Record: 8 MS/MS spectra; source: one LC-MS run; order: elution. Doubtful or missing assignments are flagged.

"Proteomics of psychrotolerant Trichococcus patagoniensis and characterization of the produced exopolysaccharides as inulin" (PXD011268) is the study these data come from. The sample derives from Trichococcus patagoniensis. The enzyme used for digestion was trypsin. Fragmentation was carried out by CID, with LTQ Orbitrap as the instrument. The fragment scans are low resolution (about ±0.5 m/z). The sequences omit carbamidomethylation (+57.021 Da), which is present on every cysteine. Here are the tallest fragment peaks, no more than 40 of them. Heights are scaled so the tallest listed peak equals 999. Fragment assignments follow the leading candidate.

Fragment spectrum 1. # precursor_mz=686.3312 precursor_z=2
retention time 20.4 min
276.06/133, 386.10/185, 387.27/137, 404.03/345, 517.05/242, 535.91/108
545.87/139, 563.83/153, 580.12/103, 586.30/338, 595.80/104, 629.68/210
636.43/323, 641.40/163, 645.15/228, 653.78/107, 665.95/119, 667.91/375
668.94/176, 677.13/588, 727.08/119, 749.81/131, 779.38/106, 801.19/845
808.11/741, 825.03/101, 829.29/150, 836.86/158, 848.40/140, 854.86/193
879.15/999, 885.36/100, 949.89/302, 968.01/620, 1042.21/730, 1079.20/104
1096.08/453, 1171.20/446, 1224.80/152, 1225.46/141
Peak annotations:
276.06	y(2)
404.03	y(3)
517.05	y(4)
645.15	y(5)
808.11	y(6)
879.15	y(7)
1042.21	y(8)
1171.20	y(9)
586.30	y(9)++
629.68	y(10)++
563.83	b(5)
727.08	b(6)
854.86	b(7)
968.01	b(8)
1096.08	b(9)
1225.46	b(10)
545.87	b(5)-H2O
1079.20	b(9)-NH3
677.13	p-H2O++
First choice: LSEYAM[Dioxidation]QLQEK
How sure: high, 90%
Theoretical neutral mass: 1370.6388 Da | Explained intensity: 63% | Species: Trichococcus patagoniensis

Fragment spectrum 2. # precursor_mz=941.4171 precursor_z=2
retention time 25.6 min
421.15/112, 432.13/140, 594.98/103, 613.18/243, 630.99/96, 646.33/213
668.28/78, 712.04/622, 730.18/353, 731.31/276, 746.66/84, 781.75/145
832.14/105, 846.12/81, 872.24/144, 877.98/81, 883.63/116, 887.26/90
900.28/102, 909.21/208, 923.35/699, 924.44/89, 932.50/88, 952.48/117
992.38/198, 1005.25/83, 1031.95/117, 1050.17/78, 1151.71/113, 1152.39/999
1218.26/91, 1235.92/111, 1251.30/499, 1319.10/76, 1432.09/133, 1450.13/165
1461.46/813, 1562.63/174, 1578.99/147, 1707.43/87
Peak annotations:
432.13	y(3)
646.33	y(5)
832.14	y(7)
992.38	y(8)
1152.39	y(9)
1251.30	y(10)
1461.46	y(12)
1562.63	y(13)
781.75	y(13)++
421.15	b(4)
630.99	b(6)
730.18	b(7)
1050.17	b(9)
1707.43	b(15)
613.18	b(6)-H2O
712.04	b(7)-H2O
872.24	b(8)-H2O
1218.26	b(11)-H2O
932.50	p-H2O++
First choice: N[Deamidated]GM[Oxidation]TPIVCCGETLEQR
How sure: very high, 99%
Theoretical neutral mass: 1880.8067 Da | Explained intensity: 63% | Species: Trichococcus patagoniensis

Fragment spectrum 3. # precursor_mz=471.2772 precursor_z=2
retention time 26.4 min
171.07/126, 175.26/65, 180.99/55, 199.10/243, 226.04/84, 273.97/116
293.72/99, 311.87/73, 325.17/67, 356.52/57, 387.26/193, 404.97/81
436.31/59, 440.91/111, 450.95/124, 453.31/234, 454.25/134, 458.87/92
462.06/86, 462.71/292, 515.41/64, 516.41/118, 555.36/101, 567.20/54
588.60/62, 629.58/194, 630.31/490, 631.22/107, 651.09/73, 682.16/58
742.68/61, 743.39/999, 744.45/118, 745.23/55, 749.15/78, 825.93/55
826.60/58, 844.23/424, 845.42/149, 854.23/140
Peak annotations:
175.26	y(1)
273.97	y(2)
387.26	y(3)
516.41	y(4)
630.31	y(5)
743.39	y(6)
844.23	y(7)
199.10	b(2)
555.36	b(5)
826.60	y(7)-H2O
180.99	b(2)-H2O
171.07	a(2)
462.06	p-H2O++
631.22	y(5) isotope
744.45	y(6) isotope
845.42	y(7) isotope
First choice: PTINQ[Deamidated]LVR
How sure: low, 60%
Close rivals: PTIN[Deamidated]QLVR (very low, 35%)
Species: Trichococcus patagoniensis

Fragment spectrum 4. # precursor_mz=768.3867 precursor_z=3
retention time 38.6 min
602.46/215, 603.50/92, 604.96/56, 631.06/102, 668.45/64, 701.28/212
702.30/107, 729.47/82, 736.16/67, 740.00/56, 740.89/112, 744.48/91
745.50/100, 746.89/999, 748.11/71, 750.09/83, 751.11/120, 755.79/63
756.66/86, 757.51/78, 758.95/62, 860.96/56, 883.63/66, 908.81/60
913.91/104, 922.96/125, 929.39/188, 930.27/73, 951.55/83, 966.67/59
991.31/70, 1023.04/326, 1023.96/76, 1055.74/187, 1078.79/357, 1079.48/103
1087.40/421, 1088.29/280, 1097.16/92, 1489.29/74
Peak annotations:
602.46	y(5)
701.28	y(6)
929.39	y(8)
922.96	y(15)++
1023.04	y(17)++
1087.40	y(18)++
1097.16	b(9)
631.06	b(10)++
744.48	b(12)++
1078.79	b(18)++
913.91	y(15)-H2O++
740.89	y(12)-NH3++ or y(12)-H2O++
702.30	y(6) isotope
930.27	y(8) isotope
First choice: KEAEEM[Oxidation]AYEYLDIVGLREK as its M+1 isotope
How sure: very high, 99%
Theoretical neutral mass: 2301.1199 Da | Explained intensity: 44% | Species: Trichococcus patagoniensis

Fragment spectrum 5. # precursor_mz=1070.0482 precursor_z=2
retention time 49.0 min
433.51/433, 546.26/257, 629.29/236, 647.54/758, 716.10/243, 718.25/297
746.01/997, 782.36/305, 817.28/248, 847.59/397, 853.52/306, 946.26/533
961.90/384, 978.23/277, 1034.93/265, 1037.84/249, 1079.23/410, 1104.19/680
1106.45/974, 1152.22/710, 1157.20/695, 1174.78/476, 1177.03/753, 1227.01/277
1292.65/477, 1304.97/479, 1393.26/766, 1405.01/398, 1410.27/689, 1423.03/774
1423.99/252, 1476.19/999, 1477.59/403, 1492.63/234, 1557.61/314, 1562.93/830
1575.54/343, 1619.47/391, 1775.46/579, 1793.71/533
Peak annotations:
546.26	y(5)
716.10	y(7)
817.28	y(8)
1106.45	y(11)
1292.65	y(13)
1492.63	y(15)
782.36	y(16)++
746.01	b(7)
1104.19	b(11)
1793.71	b(18)
629.29	b(6)-H2O
718.25	a(7)
First choice: M[Dioxidation]LADLAVTDAAAFTAVAEQAK
How sure: high, 85%
Close rivals: something else (very low, 15%)
Theoretical neutral mass: 2138.0565 Da | Explained intensity: 28% | Species: Trichococcus patagoniensis

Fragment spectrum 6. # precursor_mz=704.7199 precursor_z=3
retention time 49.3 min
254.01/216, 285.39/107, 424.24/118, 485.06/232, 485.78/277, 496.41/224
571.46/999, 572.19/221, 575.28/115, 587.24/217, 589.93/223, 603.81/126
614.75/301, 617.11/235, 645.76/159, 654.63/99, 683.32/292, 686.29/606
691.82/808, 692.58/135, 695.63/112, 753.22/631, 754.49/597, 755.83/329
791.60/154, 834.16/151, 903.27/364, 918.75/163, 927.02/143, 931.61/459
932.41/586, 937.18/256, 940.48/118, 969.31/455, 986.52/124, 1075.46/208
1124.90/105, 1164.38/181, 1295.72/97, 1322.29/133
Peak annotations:
254.01	y(4)++
485.78	y(9)++
654.63	y(12)++
932.41	b(8)
571.46	b(10)++
969.31	b(18)++
First choice: LM[Oxidation]EEDGLQPIPGVIPFIAR as its M+1 isotope
How sure: low, 40%
Close rivals: something else (low, 60%)

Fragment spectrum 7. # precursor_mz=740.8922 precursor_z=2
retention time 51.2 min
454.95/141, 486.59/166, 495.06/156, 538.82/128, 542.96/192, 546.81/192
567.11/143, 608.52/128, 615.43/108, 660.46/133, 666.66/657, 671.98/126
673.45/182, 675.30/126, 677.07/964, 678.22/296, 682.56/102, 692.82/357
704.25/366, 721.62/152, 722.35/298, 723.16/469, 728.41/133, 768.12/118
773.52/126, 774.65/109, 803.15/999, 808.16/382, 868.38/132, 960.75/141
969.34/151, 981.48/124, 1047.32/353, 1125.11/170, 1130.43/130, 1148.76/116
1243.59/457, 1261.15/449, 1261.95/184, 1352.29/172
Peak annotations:
677.07	y(6)
808.16	y(7)
803.15	b(7)
1047.32	b(9)
666.66	b(12)++
1130.43	b(10)-H2O
1243.59	b(11)-H2O
678.22	y(6) isotope
First choice: SRIMALMPFTLAE as its M+1 isotope
How sure: very high, 99%
Theoretical neutral mass: 1478.7625 Da | Explained intensity: 42% | Species: Trichococcus patagoniensis

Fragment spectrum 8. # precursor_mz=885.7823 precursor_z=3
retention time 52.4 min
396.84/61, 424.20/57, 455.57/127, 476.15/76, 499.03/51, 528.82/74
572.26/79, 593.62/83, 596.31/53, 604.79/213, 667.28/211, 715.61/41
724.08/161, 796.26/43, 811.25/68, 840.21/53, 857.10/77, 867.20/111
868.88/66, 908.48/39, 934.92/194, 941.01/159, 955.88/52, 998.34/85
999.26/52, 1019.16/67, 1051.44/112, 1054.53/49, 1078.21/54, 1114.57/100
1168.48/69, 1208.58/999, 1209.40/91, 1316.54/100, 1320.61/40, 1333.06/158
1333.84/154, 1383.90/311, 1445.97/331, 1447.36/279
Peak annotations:
998.34	y(9)
1208.58	y(11)
604.79	y(11)++
667.28	b(12)++
724.08	b(13)++
999.26	y(9) isotope
1209.40	y(11) isotope
First choice: LIGEDYPIDVAFLPIGDNYTM[Oxidation]GPK as its M+1 isotope
How sure: low, 60%
Close rivals: something else (low, 40%)